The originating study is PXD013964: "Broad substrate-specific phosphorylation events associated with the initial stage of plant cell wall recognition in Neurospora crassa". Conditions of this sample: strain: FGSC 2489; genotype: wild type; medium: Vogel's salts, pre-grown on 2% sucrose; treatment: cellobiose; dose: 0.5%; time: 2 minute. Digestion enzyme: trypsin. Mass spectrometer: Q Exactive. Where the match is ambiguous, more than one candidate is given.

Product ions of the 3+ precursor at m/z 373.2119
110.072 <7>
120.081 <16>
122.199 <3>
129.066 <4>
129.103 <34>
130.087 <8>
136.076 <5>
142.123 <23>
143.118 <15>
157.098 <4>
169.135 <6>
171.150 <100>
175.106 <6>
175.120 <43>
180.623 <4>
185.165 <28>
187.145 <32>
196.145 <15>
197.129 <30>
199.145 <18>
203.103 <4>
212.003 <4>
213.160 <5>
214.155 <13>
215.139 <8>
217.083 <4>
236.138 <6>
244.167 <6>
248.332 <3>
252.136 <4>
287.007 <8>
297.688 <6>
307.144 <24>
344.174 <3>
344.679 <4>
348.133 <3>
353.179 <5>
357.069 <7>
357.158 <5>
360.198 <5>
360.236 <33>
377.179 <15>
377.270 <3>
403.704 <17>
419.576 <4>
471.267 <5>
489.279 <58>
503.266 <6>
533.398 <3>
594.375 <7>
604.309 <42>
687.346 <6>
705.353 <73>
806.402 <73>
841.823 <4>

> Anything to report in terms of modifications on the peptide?
No modifications to list.

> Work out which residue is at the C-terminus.
Arginine [R].

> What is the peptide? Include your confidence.
1) VVITTDEGKR (99%)

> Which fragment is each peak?
171.150 a2; 175.120 y1; 180.623 y3²⁺; 185.165 int(VI-CO); 187.145 int(IT-CO); 197.129 int(IT-H2O); 199.145 b2; 203.103 int(TT); 213.160 int(VI); 215.139 int(IT); 217.083 int(TD); 236.138 y4-H2O²⁺; 344.174 y6-H2O²⁺; 353.179 y6²⁺; 360.236 y3; 403.704 y7²⁺; 471.267 y4-H2O; 489.279 y4; 604.309 y5; 687.346 y6-H2O; 705.353 y6; 806.402 y7

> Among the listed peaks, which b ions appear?
b2.

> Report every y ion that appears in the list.
y1, y3, y4, y5, y6 and y7.

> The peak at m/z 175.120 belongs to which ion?
m/z 175.120 corresponds to y1, i.e. the last residue (R), charge 1+.